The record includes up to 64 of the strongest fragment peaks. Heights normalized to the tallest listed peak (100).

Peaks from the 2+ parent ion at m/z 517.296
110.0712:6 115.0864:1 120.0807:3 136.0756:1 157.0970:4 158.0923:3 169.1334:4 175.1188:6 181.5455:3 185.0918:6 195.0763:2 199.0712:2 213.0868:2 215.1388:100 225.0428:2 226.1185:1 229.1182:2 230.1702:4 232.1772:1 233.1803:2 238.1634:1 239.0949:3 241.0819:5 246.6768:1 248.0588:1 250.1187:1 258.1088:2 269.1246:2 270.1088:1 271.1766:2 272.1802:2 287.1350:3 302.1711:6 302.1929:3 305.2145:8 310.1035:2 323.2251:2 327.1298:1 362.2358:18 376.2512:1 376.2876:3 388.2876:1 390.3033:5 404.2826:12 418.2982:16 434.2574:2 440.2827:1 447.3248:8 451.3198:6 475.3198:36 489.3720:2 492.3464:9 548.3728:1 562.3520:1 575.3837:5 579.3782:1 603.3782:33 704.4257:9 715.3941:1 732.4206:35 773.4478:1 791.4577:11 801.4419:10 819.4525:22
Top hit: [TMTpro]-GLQESPV
How sure: 0.70
Next best: [TMTpro]-GIQESPV, probability 0.15
I/L variants: identical fragment masses.
Measured neutral mass: 1032.577 Da
Fragment matches for the leading candidate:
110.0712 6 ?
115.0864 1 ?
120.0807 3 ?
136.0756 1 ?
157.0970 4 int. SP-CO
158.0923 3 ?
169.1334 4 ?
175.1188 6 ?
181.5455 3 ?
185.0918 6 int. SP
195.0763 2 ?
199.0712 2 ?
213.0868 2 ?
215.1388 100 y2
225.0428 2 ?
226.1185 1 ?
229.1182 2 ?
230.1702 4 ?
232.1772 1 ?
233.1803 2 ?
238.1634 1 ?
239.0949 3 ?
241.0819 5 ?
246.6768 1 ?
248.0588 1 ?
250.1187 1 ?
258.1088 2 int. QE
269.1246 2 ?
270.1088 1 ?
271.1766 2 ?
272.1802 2 ?
287.1350 3 ?
302.1711 6 y3
302.1929 3 ?
305.2145 8 tag ion
310.1035 2 ?
323.2251 2 ?
327.1298 1 ?
362.2358 18 b1
376.2512 1 ?
376.2876 3 ?
388.2876 1 ?
390.3033 5 ?
404.2826 12 ?
418.2982 16 ?
434.2574 2 ?
440.2827 1 ?
447.3248 8 a2
451.3198 6 ?
475.3198 36 b2
489.3720 2 ?
492.3464 9 ?
548.3728 1 ?
562.3520 1 ?
575.3837 5 a3
579.3782 1 ?
603.3782 33 b3
704.4257 9 a4
715.3941 1 b4-NH3
732.4206 35 b4
773.4478 1 ?
791.4577 11 a5
801.4419 10 b5-H2O
819.4525 22 b5

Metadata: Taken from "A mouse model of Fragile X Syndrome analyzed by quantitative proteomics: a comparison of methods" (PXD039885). Species of origin: Mus musculus. Cryopulverized cerebellum lysed by sonication, DTT/CAA, SP3 cleanup and on-bead Trypsin/LysC digestion; TMTpro labeling and high pH reverse phase fractionation; EASY-nLC 1200, 50 cm EASY-Spray column, Orbitrap Eclipse with MS2, SPS-MS3 or RTS-MS3 acquisition. Conditions of this sample: material: cerebellum; tmt mix: wild type and Fmr1 knockout. Digested with trypsin. Fragmentation: HCD; instrument: Orbitrap Eclipse.